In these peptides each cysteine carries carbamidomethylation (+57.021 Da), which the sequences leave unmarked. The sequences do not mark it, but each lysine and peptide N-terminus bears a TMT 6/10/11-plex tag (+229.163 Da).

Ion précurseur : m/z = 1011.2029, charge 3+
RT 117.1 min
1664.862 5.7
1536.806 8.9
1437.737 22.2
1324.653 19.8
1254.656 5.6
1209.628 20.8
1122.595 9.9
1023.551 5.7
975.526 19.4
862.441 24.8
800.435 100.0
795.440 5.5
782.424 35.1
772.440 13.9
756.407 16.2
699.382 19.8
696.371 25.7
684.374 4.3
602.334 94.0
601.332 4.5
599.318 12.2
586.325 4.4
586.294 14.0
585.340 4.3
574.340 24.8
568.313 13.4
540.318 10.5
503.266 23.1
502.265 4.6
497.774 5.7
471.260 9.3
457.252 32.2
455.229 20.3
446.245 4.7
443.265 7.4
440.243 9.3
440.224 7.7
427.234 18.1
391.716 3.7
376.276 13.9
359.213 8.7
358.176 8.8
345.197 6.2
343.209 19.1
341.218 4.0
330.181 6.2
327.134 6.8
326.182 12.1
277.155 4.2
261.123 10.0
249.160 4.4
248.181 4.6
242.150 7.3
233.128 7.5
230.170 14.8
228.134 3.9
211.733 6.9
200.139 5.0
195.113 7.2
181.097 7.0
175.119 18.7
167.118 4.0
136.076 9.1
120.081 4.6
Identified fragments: 800.44 is b6; 602.33 is b4; 782.42 is b6-H2O; 457.25 is y4; 696.37 is internal PPPYIQ; 574.34 is a4; 862.44 is y7; 503.27 is b3; 1437.74 is y12; 1209.63 is y10; 455.23 is internal PPPY; 699.38 is b5; 1324.65 is y11; 975.53 is y8; 343.21 is y3; 175.12 is y1; 230.17 is whole tag; 586.29 is y5; 772.44 is a6; 568.31 is internal PPPYI; 599.32 is internal PPYIQ; 326.18 is y3-NH3; 261.12 is internal PY; 1122.60 is y9; 471.26 is internal PPYI; 136.08 is Imm-Y; 1536.81 is y13; 358.18 is internal PPY; 359.21 is b1; 440.22 is y4-NH3; 233.13 is internal PY-CO; 242.15 is internal IQ; 195.11 is internal PP; 1664.86 is y14; 1254.66 is b10; 200.14 is internal QV-CO; 446.25 is b2; 120.08 is Imm-F; 502.27 is internal PYIQ; 601.33 is internal PYIQV; 249.16 is internal YI-CO; 277.16 is internal YI; 341.22 is internal IQV; 167.12 is internal PP-CO; 228.13 is internal QV
Sequences that fit: {"ESGVPTPPPYIQVLDSFIYLENPAR": "confident"}
Chemical formula: C138[13C]4H216N31[15N]O41; Monoisotopic mass: 3030.5905 Da; Explained intensity: 84%; From protein: CBS (SEM0025, Q8GJL5); Position in protein: 59-83; Organism: Synechococcus elongatus; Order taken from the database: P7-Y10, Y19-L20, P23-A24

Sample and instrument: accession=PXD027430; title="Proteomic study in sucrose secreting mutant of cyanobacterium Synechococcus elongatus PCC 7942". This one is from Synechococcus elongatus PCC 7942 = FACHB-805. Sample details: strain: PCC 7942. The digesting enzyme was trypsin. Source instrument: Q Exactive HF.